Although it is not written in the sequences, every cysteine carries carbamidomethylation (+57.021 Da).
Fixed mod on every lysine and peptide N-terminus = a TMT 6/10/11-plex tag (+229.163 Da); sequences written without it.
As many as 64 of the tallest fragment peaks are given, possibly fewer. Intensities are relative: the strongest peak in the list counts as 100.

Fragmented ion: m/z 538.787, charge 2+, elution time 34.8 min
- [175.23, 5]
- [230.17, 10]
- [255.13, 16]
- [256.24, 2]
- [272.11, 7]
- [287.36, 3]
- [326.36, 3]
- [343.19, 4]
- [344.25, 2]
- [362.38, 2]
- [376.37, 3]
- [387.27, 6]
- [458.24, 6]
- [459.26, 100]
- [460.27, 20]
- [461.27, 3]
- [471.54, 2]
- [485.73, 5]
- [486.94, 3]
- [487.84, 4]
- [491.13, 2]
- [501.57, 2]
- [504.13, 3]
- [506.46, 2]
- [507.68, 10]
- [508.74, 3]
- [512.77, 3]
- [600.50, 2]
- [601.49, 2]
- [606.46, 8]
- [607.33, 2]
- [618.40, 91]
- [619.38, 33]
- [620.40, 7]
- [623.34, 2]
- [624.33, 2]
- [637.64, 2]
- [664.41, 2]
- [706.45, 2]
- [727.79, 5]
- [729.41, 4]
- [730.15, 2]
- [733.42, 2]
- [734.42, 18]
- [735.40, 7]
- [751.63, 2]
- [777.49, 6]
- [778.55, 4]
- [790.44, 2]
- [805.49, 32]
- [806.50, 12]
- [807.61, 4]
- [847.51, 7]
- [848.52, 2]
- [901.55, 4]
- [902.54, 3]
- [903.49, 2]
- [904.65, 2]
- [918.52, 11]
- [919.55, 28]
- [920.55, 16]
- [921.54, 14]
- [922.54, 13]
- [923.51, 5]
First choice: GGDFQAPR
Confidence: confident
Close rivals: none
Mods: only the fixed ones; Chemical formula: C44[13C]4H74N13[15N]O14; Monoisotopic mass: 1075.5613 Da; Explained intensity: 62%; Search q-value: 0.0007; Precursor neutral mass: 1075.559 Da
Fragment ions:
- [175.23, 5] = y1
- [230.17, 10] = ?
- [255.13, 16] = y2-NH3
- [256.24, 2] = ?
- [272.11, 7] = ?
- [287.36, 3] = b1
- [326.36, 3] = ?
- [343.19, 4] = y3
- [344.25, 2] = ?
- [362.38, 2] = ?
- [376.37, 3] = ?
- [387.27, 6] = ?
- [458.24, 6] = ?
- [459.26, 100] = b3
- [460.27, 20] = b3 iso1
- [461.27, 3] = ?
- [471.54, 2] = ?
- [485.73, 5] = ?
- [486.94, 3] = ?
- [487.84, 4] = ?
- [491.13, 2] = ?
- [501.57, 2] = ?
- [504.13, 3] = ?
- [506.46, 2] = ?
- [507.68, 10] = ?
- [508.74, 3] = ?
- [512.77, 3] = ?
- [600.50, 2] = ?
- [601.49, 2] = ?
- [606.46, 8] = b4
- [607.33, 2] = b4 iso1
- [618.40, 91] = y5
- [619.38, 33] = y5 iso1
- [620.40, 7] = ?
- [623.34, 2] = ?
- [624.33, 2] = ?
- [637.64, 2] = ?
- [664.41, 2] = ?
- [706.45, 2] = ?
- [727.79, 5] = ?
- [729.41, 4] = ?
- [730.15, 2] = ?
- [733.42, 2] = y6
- [734.42, 18] = b5
- [735.40, 7] = b5 iso1
- [751.63, 2] = ?
- [777.49, 6] = a6
- [778.55, 4] = ?
- [790.44, 2] = y7
- [805.49, 32] = b6
- [806.50, 12] = b6 iso1
- [807.61, 4] = ?
- [847.51, 7] = ?
- [848.52, 2] = ?
- [901.55, 4] = ?
- [902.54, 3] = b7
- [903.49, 2] = b7 iso1
- [904.65, 2] = ?
- [918.52, 11] = ?
- [919.55, 28] = ?
- [920.55, 16] = ?
- [921.54, 14] = ?
- [922.54, 13] = ?
- [923.51, 5] = ?

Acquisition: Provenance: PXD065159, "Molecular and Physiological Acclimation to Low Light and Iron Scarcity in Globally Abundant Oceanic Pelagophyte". The material is from Pelagomonas calceolata. Sample details: strain: CCMP1756; material: cells; medium: Aquil synthetic seawater; mixed conditions: iron replete, deplete and resupply at high and low light, day and night, plus pooled reference; fraction: 3. Digested with trypsin. Acquired on LTQ Orbitrap Velos with CID. Fragment tolerance: 0.5 m/z.